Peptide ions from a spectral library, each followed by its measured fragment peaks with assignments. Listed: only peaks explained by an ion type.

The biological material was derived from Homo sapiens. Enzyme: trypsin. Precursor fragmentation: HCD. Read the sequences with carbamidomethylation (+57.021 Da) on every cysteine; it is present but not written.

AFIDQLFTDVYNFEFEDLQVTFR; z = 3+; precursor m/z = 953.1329
<pre>
[120.082, 724] "Imm-F"
[136.077, 315] "Imm-Y"
[175.120, 210] "y1"
[191.119, 211] "a2"
[219.114, 262] "b2"
[229.120, 50] "internal-ID"
[231.114, 48] "internal-FT-H2O"
[234.125, 66] "internal-NF-CO"
[242.152, 54] "internal-QL"
[244.094, 92] "internal-DQ"
[249.125, 185] "internal-FT"
[262.120, 95] "internal-NF"
[277.120, 227] "internal-FE"
[278.116, 197] "internal-YN"
[316.153, 61] "internal-TDV"
[322.190, 355] "y2"
[332.199, 112] "b3"
[357.179, 193] "internal-IDQ"
[364.152, 57] "internal-FTD"
[376.189, 55] "internal-FID"
[391.164, 104] "internal-NFE"
[392.147, 130] "internal-FED"
[423.238, 724] "y3"
[425.185, 51] "internal-YNF"
[447.227, 110] "b4"
[463.222, 49] "internal-FTDV"
[504.247, 80] "internal-FIDQ"
[522.308, 560] "y4"
[554.231, 57] "internal-YNFE"
[558.263, 65] "b5-NH3"
[575.287, 214] "b5"
[650.366, 571] "y5"
[660.377, 55] "a6"
[671.349, 81] "b6-NH3"
[688.370, 271] "b6"
[763.452, 442] "y6"
[835.442, 164] "b7"
[878.479, 688] "y7"
[918.481, 47] "b8-H2O"
[936.491, 75] "b8"
[989.506, 61] "y8-H2O"
[990.503, 63] "y8-NH3"
[1007.522, 714] "y8"
[1033.510, 52] "b9-H2O"
[1051.516, 162] "b9"
[1132.585, 58] "b10-H2O"
[1133.569, 69] "b10-NH3"
[1136.589, 49] "y9-H2O"
[1150.586, 185] "b10"
[1154.593, 1000] "y9"
[1265.629, 124] "y10-H2O"
[1283.635, 513] "y10"
[1313.649, 72] "b11"
[1427.691, 55] "b12"
[1430.706, 198] "y11"
[1544.753, 115] "y12"
[1707.819, 73] "y13"
</pre>
Probability correct: 99%

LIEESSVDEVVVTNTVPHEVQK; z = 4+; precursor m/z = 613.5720
<pre>
[129.103, 38] "y1-H2O"
[147.113, 49] "y1"
[171.149, 176] "internal-VV-CO"
[173.129, 45] "internal-VT-CO"
[199.145, 134] "internal-VV"
[199.181, 248] "a2"
[201.124, 60] "internal-VT"
[216.098, 82] "internal-TN"
[227.176, 123] "b2"
[235.120, 54] "internal-PH"
[241.083, 32] "internal-EE-H2O"
[245.077, 170] "internal-DE"
[258.145, 35] "y2-NH3"
[259.093, 54] "internal-EE"
[299.135, 85] "internal-TNT-H2O"
[317.146, 76] "internal-TNT"
[344.146, 78] "internal-VDE"
[356.219, 46] "b3"
[364.162, 43] "internal-PHE"
[369.202, 55] "y6²⁺"
[374.241, 39] "y3"
[416.215, 81] "internal-VTNT"
[463.231, 66] "internal-VPHE"
[485.264, 83] "b4"
[503.284, 46] "y4"
[526.283, 87] "y9²⁺"
[568.293, 57] "y10-NH3²⁺"
[572.293, 41] "b5"
[576.805, 333] "y10²⁺"
[591.288, 44] "internal-PHEVQ"
[617.829, 54] "y11-NH3²⁺"
[626.339, 248] "y11²⁺"
[640.347, 40] "y5"
[641.317, 67] "b6-H2O"
[659.324, 53] "b6"
[667.363, 55] "y12-NH3²⁺"
[675.873, 235] "y12²⁺"
[719.382, 37] "y6-H2O"
[725.410, 45] "y13²⁺"
[725.912, 47] "y13²⁺ iso1"
[737.395, 1000] "y6"
[740.386, 75] "b7-H2O"
[758.397, 43] "b7"
[836.463, 122] "y7"
[873.420, 122] "b8"
[937.512, 96] "y8"
[984.453, 61] "b9-H2O"
[1002.462, 148] "b9"
[1051.557, 84] "y9"
[1101.535, 48] "b10"
[1152.604, 146] "y10"
[1251.667, 35] "y11"
[1252.677, 36] "y11 iso1"
</pre>
Probability correct: 99%

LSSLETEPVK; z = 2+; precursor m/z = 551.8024
<pre>
[102.055, 167] "Imm-E"
[129.102, 1000] "y1-H2O"
[130.086, 263] "y1-NH3"
[147.113, 659] "y1"
[173.128, 734] "a2"
[183.112, 179] "b2-H2O"
[201.123, 537] "b2"
[246.180, 79] "y2"
[270.144, 201] "b3-H2O"
[343.233, 509] "y3"
[573.328, 223] "y5"
[684.346, 111] "y6-H2O"
[702.370, 317] "y6"
[815.454, 145] "y7"
[902.484, 423] "y8"
[989.512, 260] "y9"
</pre>
Probability correct: 99%

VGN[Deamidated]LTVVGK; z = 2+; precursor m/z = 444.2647
<pre>
[129.102, 649] "a2"
[130.086, 195] "y1-NH3"
[147.113, 331] "y1"
[157.097, 361] "b2"
[173.129, 110] "internal-TV-CO"
[183.113, 112] "internal-TV-H2O"
[186.124, 268] "y2-H2O"
[201.124, 591] "internal-TV"
[204.134, 509] "y2"
[215.139, 77] "internal-LT"
[229.118, 93] "internal-N[Deamidated]L"
[286.140, 216] "internal-GN[Deamidated]L"
[303.203, 700] "y3"
[312.156, 178] "internal-N[Deamidated]LT-H2O"
[330.166, 125] "internal-N[Deamidated]LT"
[357.213, 185] "y7-H2O²⁺"
[387.187, 83] "internal-GN[Deamidated]LT"
[402.272, 177] "y4"
[458.261, 76] "a5"
[468.244, 163] "b5-H2O"
[486.256, 102] "b5"
[503.319, 456] "y5"
[557.330, 67] "a6"
[567.314, 125] "b6-H2O"
[585.324, 76] "b6"
[616.403, 243] "y6"
[731.430, 311] "y7"
[770.442, 81] "y8-H2O"
[788.451, 1000] "y8"
</pre>
Probability correct: 99%